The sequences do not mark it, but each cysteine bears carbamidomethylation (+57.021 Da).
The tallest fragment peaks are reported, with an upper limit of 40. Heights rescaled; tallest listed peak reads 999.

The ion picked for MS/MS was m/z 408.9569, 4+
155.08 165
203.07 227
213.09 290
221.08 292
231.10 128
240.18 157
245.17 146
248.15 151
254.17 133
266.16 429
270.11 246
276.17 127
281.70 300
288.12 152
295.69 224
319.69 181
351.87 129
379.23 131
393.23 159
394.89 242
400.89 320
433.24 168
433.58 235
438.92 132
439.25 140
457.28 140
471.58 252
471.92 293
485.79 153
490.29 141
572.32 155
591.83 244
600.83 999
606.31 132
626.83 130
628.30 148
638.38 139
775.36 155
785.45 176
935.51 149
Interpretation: HKKLMFKTEGPDSD (0.99)
Modified residues: none
Calculated mass: 1631.7977 Da
Mass error: +0.5 ppm
Matched intensity: 71%
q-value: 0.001
Taxon: Homo sapiens
Neutral mass: 1631.798 Da
Residues whose order the peaks leave open: H1-K2, K3-L4, T8-E9, S13-D14
Ion assignments: b10++ = 600.83, b2+ = 266.16, b10+++ = 400.89, b12+++ iso1 = 471.92, y2+ = 221.08, internal PD = 213.09, b12+++ = 471.58, internal GPD = 270.11, b10-H2O++ = 591.83, b11+++ iso1 = 433.58, y2-H2O+ = 203.07, b5++ = 319.69, b6+ = 785.45, b11+++ = 433.24, internal GP = 155.08, b6++ = 393.23, b9++ = 572.32, internal TEG = 288.12, b2-H2O+ = 248.15, b4-H2O++ = 245.17, b7++ = 457.28, b5+ = 638.38, b4++ = 254.17, internal TE = 231.10, internal FK = 276.17

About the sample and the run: Origin (species): Homo sapiens. Sample conditions: material: recombinant acetylated p53 with Sirt1; genotype: p53 wild type (tetrameric), acetylated by p300; treatment: Sirt1 deacetylation with NAD+; time: 0 min after Sirt1 addition; extract: ArgC digest. The fragments were produced by HCD.